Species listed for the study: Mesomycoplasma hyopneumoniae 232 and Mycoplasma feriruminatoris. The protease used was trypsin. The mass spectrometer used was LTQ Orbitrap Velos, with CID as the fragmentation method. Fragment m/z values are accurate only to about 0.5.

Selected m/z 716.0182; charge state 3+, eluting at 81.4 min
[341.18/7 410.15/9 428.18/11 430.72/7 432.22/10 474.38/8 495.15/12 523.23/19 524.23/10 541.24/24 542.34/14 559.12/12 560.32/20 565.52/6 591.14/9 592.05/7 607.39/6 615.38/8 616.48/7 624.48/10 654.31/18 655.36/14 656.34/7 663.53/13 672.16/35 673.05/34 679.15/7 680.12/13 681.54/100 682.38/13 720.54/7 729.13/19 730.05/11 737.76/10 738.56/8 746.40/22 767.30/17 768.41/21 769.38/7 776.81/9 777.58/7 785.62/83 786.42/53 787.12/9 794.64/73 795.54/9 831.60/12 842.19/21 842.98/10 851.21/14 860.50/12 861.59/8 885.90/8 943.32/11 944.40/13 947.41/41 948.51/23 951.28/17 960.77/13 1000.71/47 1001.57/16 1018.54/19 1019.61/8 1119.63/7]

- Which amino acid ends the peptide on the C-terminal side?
  K (lysine).

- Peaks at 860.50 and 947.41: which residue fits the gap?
  Gap of 86.91 observed, consistent with residue mass 87.03 for serine (S).

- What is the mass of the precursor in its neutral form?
  2145.033 Da, the result of (m/z minus 1.00728) times 3.

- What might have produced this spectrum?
  ENDSILINQTASNWQDAVK [very strong, 99%]

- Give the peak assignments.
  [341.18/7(b(3)-H2O+) 410.15/9(n/a) 428.18/11(b(4)-H2O+) 430.72/7(y(7)++) 432.22/10(y(4)+) 474.38/8(y(8)++) 495.15/12(n/a) 523.23/19(n/a) 524.23/10(n/a) 541.24/24(b(5)-H2O+) 542.34/14(n/a) 559.12/12(n/a) 560.32/20(y(5)+) 565.52/6(n/a) 591.14/9(n/a) 592.05/7(n/a) 607.39/6(n/a) 615.38/8(y(11)-H2O++) 616.48/7(n/a) 624.48/10(y(11)++) 654.31/18(b(6)-H2O+) 655.36/14(n/a) 656.34/7(n/a) 663.53/13(n/a) 672.16/35(n/a) 673.05/34(n/a) 679.15/7(n/a) 680.12/13(n/a) 681.54/100(y(12)++) 682.38/13(n/a) 720.54/7(n/a) 729.13/19(n/a) 730.05/11(n/a) 737.76/10(y(13)++) 738.56/8(n/a) 746.40/22(y(6)+) 767.30/17(n/a) 768.41/21(b(7)-NH3+) 769.38/7(b(7)-NH3+ iso1) 776.81/9(n/a) 777.58/7(n/a) 785.62/83(n/a) 786.42/53(n/a) 787.12/9(n/a) 794.64/73(y(14)++) 795.54/9(n/a) 831.60/12(n/a) 842.19/21(n/a) 842.98/10(n/a) 851.21/14(y(15)++) 860.50/12(y(7)+) 861.59/8(y(7)+ iso1) 885.90/8(n/a) 943.32/11(n/a) 944.40/13(n/a) 947.41/41(y(8)+) 948.51/23(y(8)+ iso1) 951.28/17(n/a) 960.77/13(n/a) 1000.71/47(b(18)++) 1001.57/16(n/a) 1018.54/19(y(9)+) 1019.61/8(y(9)+ iso1) 1119.63/7(y(10)+)]

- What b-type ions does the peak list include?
  b18.

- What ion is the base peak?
  m/z 681.54 corresponds to y(12)++, i.e. the last 12 residues (NQTASNWQDAVK), charge 2+.

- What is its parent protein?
  Ascorbate-specific PTS system EIIA component (sgaA, Q600R8, Mesomycoplasma hyopneumoniae), residues 11 to 29.

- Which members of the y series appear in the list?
  y4, y5, y6, y7, y8, y9, y10, y11, y12, y13, y14 and y15.